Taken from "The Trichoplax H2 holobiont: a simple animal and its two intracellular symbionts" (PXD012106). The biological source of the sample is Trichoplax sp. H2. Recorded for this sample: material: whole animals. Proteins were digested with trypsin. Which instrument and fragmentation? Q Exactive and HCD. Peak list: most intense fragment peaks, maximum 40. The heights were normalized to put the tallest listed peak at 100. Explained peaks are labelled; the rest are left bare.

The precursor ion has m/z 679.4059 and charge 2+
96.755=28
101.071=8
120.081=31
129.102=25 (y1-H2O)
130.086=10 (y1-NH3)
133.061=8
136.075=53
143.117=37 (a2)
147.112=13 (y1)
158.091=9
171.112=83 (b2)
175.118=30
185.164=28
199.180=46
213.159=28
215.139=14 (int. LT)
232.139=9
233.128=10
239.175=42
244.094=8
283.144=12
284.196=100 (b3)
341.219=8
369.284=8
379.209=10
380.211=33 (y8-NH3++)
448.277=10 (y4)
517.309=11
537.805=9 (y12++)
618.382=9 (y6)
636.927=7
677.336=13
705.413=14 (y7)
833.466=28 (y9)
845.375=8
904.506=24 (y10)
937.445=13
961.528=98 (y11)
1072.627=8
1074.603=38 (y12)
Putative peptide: VAIIGAGASGLTSLK
Certainty: secure
Mods: none; Calculated monoisotopic mass: 1356.7977 Da; Error: -0.3 ppm; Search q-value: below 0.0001; Stretches of unproven order: V1-A2, G7-A8, G10-L11, T12-L14